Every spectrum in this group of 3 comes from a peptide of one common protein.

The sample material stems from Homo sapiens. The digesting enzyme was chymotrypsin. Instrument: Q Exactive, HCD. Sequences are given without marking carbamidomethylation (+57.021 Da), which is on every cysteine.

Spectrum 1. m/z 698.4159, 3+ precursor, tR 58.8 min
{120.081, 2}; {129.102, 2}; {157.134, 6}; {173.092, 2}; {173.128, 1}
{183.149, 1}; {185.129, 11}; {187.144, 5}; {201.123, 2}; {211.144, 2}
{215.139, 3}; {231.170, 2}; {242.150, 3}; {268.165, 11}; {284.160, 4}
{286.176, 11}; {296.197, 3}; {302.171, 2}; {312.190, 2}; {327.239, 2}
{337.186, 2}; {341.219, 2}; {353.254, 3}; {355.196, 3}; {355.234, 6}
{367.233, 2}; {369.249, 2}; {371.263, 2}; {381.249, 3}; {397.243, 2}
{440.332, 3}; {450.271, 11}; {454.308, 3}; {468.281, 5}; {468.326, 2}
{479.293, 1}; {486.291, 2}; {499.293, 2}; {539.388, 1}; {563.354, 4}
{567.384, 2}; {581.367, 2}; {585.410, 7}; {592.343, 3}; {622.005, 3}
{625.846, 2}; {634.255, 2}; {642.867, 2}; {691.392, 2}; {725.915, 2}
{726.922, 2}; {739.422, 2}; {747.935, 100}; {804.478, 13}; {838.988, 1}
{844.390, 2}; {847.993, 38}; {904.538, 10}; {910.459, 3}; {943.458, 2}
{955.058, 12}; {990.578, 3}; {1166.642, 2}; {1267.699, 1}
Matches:
1. LATLSIPITPERTDIARLL (prob. 99%)
Peaks accounted for:
585.410 → y5
479.293 → y8(2+) +RTD
592.343 → y10(2+) +PE
642.867 → y11(2+) +T
747.935 → y13(2+) +PI
804.478 → y14(2+) +I
847.993 → y15(2+) +S
904.538 → y16(2+) +L
955.058 → y17(2+) +T
990.578 → y18(2+) +A
185.129 → b2 +LA
286.176 → b3 +T
486.291 → b5 +LS
1166.642 → y10-17
1267.699 → y11-17
739.422 → y13-17(2+)
838.988 → y15-18(2+)
268.165 → b3-18
381.249 → b4-18
468.281 → b5-18
581.367 → b6-18
157.134 → a2
173.092 → internal AT
173.128 → internal LS-28
183.149 → internal IP-28
187.144 → internal TL-28
201.123 → internal LS
211.144 → internal IP
215.139 → internal TL
284.160 → internal TLS-18
302.171 → internal TLS
312.190 → internal PIT

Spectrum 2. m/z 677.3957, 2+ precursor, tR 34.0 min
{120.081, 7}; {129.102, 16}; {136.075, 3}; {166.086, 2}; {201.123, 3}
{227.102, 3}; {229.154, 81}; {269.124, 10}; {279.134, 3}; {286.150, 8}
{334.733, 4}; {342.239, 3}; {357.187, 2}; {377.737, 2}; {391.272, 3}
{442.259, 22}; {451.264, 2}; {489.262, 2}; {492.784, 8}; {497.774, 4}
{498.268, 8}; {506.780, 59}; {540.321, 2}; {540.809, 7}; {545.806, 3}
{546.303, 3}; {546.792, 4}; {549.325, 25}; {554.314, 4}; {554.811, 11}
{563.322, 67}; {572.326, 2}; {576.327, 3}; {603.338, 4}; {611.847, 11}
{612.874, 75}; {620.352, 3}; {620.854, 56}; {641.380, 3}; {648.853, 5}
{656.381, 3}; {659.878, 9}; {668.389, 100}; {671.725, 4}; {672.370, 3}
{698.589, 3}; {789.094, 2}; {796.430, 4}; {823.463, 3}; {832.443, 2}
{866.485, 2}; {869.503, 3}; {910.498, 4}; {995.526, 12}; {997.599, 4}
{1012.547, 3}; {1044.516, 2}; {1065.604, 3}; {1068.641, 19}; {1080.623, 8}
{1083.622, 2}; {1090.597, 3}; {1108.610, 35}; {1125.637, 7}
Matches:
1. ERAKRLEEIPL (prob. 99%)
Peaks accounted for:
229.154 → y2 +PL
342.239 → y3 +I
869.503 → y7
997.599 → y8 +K
1068.641 → y9 +A
612.874 → y10(2+) +R
286.150 → b2 +ER
357.187 → b3 +A
641.380 → b5 +KR
377.737 → b6(2+) +L
442.259 → b7(2+) +E
1012.547 → b8 +E
506.780 → b8(2+)
1125.637 → b9 +I
563.322 → b9(2+)
611.847 → b10(2+) +P
269.124 → b2-17
866.485 → b7-17
995.526 → b8-17
497.774 → b8-18(2+)
498.268 → b8-17(2+)
1108.610 → b9-17
554.314 → b9-18(2+)
554.811 → b9-17(2+)
603.338 → b10-17(2+)
668.389 → prec-18(2+)

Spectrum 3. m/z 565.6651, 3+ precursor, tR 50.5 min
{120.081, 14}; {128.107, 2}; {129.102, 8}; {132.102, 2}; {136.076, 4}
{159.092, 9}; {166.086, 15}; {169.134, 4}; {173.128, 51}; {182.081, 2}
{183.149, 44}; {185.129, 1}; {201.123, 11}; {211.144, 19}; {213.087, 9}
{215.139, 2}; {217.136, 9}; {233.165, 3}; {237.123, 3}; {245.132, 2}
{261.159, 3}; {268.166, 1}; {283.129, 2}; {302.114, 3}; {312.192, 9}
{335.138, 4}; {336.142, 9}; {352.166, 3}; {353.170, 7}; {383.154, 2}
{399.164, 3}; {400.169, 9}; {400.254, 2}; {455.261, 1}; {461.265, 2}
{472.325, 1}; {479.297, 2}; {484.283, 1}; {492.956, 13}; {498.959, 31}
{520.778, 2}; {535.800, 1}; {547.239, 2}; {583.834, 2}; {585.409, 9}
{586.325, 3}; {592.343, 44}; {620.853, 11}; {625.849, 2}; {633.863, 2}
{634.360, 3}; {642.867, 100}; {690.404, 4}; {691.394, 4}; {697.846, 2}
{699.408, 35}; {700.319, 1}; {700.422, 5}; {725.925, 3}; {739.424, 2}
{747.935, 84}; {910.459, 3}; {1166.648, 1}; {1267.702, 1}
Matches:
1. SIPITPERTDIARLL (prob. 99%)
Peaks accounted for:
132.102 → y1 +L
472.325 → y4 +ARL
585.409 → y5 +I
479.297 → y8(2+) +RTD
592.343 → y10(2+) +PE
642.867 → y11(2+) +T
699.408 → y12(2+) +I
747.935 → y13(2+) +P
498.959 → y13(3+)
201.123 → b2 +SI
1166.648 → y10-17
583.834 → y10-17(2+)
1267.702 → y11-17
633.863 → y11-18(2+)
690.404 → y12-18(2+)
739.424 → y13-17(2+)
173.128 → a2
183.149 → internal IP-28
185.129 → internal IA
211.144 → internal IP
215.139 → internal IT
312.192 → internal PIT

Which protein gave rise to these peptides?
Eukaryotic translation initiation factor 3 subunit A (EIF3A, Q14152).

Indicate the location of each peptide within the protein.
LATLSIPITPERTDIARLL (324-342), SIPITPERTDIARLL (328-342), ERAKRLEEIPL (699-709).

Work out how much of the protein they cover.
2% of the sequence (30 out of 1382 residues).